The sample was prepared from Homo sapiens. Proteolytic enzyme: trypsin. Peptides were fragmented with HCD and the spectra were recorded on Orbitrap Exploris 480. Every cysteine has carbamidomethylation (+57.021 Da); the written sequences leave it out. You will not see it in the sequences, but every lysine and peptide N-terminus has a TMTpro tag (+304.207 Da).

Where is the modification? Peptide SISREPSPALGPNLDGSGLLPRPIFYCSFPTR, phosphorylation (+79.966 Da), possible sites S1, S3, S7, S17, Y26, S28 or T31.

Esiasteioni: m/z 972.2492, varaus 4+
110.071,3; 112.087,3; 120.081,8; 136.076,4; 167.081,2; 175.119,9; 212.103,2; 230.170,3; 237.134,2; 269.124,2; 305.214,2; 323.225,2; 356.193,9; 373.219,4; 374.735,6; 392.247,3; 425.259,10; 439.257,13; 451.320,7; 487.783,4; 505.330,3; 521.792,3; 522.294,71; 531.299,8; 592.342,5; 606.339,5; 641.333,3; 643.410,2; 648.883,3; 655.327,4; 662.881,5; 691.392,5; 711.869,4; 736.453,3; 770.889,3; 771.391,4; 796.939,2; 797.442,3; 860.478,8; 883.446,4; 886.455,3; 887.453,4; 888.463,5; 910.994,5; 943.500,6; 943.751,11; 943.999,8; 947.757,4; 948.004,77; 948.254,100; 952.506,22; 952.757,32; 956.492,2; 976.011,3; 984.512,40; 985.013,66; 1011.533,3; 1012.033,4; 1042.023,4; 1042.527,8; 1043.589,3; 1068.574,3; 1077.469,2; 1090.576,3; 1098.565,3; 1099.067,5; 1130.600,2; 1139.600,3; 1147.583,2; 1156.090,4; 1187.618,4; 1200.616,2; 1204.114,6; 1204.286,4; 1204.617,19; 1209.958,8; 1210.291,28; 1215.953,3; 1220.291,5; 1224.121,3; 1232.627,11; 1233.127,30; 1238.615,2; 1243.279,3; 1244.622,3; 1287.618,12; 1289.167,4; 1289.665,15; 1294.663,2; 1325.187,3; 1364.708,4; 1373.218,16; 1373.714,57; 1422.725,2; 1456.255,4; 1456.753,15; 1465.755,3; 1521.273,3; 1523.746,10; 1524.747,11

Agreement with b4²⁺ at 374.735, b5²⁺ at 439.257 and b6²⁺ at 487.783 is found for S7 but not for S3. What is seen for b4²⁺ at 374.735, b5²⁺ at 439.257 and b6²⁺ at 487.783 fits S7 and does not fit S1. S7, not S17, is consistent with y17²⁺ at 984.512, y22²⁺ at 1232.627 and y25²⁺ at 1373.218. So it is S7: SISREPS[Phospho]PALGPNLDGSGLLPRPIFYCSFPTR.

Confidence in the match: firm
Fragment assignments: {"112.087": "Imm-R-NH3", "120.081": "Imm-F", "136.076": "Imm-Y", "175.119": "y1", "269.124": "int. GPN", "305.214": "tag ion", "356.193": "y3-NH3", "373.219": "y3", "374.735": "b4²⁺", "392.247": "b1", "439.257": "b5²⁺", "487.783": "b6²⁺", "505.330": "b2", "522.294": "b7-H3PO4²⁺", "606.339": "b9-H3PO4²⁺", "655.327": "b9²⁺", "662.881": "b10-H3PO4²⁺", "691.392": "b11-H3PO4²⁺", "711.869": "b10²⁺", "770.889": "y12²⁺", "771.391": "y12²⁺+i", "796.939": "b13-H3PO4²⁺", "797.442": "b13-H3PO4²⁺+i", "860.478": "b5-NH3", "910.994": "b15-H3PO4²⁺", "947.757": "precursor-H3PO4⁴⁺", "984.512": "y17²⁺", "985.013": "y17²⁺+i", "1011.533": "b18-H3PO4²⁺", "1012.033": "b18-H3PO4²⁺+i", "1042.023": "y18²⁺", "1042.527": "y18²⁺+i", "1043.589": "b7-H3PO4", "1098.565": "y19²⁺", "1099.067": "y19²⁺+i", "1204.114": "y21²⁺", "1224.121": "y22-NH3²⁺", "1232.627": "y22²⁺", "1233.127": "y22²⁺+i", "1238.615": "b8", "1287.618": "y10", "1289.167": "y23²⁺", "1364.708": "y25-NH3²⁺", "1373.218": "y25²⁺", "1422.725": "b10", "1456.255": "y27-H3PO4²⁺", "1523.746": "y12-NH3", "1524.747": "y12-NH3+i"}